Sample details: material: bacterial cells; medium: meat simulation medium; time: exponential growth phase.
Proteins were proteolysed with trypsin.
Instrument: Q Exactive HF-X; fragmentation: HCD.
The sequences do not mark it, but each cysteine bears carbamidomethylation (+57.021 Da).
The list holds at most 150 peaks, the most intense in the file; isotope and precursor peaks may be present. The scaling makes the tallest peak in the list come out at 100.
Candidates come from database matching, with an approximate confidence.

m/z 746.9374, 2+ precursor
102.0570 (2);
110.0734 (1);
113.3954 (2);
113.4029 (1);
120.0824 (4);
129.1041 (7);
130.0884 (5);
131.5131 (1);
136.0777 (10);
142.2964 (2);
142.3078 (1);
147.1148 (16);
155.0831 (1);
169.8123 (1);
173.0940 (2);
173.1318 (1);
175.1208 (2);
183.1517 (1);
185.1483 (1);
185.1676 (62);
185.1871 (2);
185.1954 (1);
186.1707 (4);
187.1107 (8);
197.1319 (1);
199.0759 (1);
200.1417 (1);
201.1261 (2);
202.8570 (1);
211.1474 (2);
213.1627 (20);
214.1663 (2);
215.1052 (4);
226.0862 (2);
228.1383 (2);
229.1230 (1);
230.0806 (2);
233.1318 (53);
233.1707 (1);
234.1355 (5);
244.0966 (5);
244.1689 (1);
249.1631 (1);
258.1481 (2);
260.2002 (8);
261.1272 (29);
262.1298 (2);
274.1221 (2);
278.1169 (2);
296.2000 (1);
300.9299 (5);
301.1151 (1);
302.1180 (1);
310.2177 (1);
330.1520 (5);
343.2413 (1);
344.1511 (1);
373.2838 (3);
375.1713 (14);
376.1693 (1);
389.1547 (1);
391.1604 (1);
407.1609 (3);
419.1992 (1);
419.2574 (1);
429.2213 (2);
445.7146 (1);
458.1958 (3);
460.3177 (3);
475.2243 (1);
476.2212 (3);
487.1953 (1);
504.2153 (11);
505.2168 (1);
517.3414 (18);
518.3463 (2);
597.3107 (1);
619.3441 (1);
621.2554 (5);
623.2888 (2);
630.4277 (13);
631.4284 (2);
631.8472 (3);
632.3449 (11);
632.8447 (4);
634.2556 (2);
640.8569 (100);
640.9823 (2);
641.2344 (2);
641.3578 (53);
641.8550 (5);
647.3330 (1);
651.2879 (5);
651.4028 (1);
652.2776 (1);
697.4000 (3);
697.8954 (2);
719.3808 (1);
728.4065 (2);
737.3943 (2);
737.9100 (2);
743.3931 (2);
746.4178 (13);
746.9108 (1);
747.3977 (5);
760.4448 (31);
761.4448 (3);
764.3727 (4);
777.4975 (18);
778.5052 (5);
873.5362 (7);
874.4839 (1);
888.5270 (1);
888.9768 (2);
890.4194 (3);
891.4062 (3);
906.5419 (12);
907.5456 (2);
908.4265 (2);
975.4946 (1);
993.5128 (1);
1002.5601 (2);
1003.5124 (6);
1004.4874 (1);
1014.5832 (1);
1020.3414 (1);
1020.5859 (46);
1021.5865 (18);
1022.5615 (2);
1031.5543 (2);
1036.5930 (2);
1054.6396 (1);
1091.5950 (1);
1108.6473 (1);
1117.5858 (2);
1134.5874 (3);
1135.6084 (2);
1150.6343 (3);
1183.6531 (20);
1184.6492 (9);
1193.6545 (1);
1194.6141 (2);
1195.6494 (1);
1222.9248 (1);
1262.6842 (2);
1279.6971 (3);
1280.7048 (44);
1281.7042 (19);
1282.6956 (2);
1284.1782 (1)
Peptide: VIPYNEFLGSLIK
Assignment confidence: 0.99
Elemental formula: C72H113N15O19
Theoretical neutral mass: 1491.8337 Da
Precursor mass error: +17.8 ppm
Matched intensity: 76%
Backbone bonds with an ion: 12 of 12
Species: Brochothrix thermosphacta
Observed mass: 1491.860 Da
Matched peaks: 147.1148: y1+, 260.2002: y2+, 373.2838: y3+, 460.3177: y4+, 517.3414: y5+, 630.4277: y6+, 777.4975: y7+, 906.5419: y8+, 1020.5859: y9+, 1183.6531: y10+, 1280.7048: y11+, 640.8569: y11++, 697.4000: y12++, 213.1627: b2+, 310.2177: b3+, 129.1041: y1-H2O+, 130.0884: y1-NH3+, 888.5270: y8-H2O+, 1262.6842: y11-H2O+, 631.8472: y11-H2O++, 632.3449: y11-NH3++, 185.1676: a2+, 173.1318: int. SL-CO, 183.1517: int. IP-CO, 201.1261: int. SL, 211.1474: int. IP, 226.0862: int. NE-H2O, 233.1318: int. PY-CO, 244.0966: int. NE, 258.1481: int. LGS, 261.1272: int. PY, 278.1169: int. YN, 375.1713: int. PYN, 407.1609: int. YNE, 504.2153: int. PYNE, 651.2879: int. PYNEF, 764.3727: int. PYNEFL, 102.0570: E immonium, 120.0824: F immonium, 136.0777: Y immonium, 186.1707: a2+ isotope, 214.1663: b2+ isotope, 234.1355: int. PY-CO isotope, 262.1298: int. PY isotope, 505.2168: int. PYNE isotope, 518.3463: y5+ isotope, 631.4284: y6+ isotope, 632.8447: y11-NH3++ isotope, 641.3578: y11++ isotope, 641.8550: y11++ 2nd isotope, 697.8954: y12++ isotope, 778.5052: y7+ isotope, 907.5456: y8+ isotope, 1021.5865: y9+ isotope, 1184.6492: y10+ isotope, 1281.7042: y11+ isotope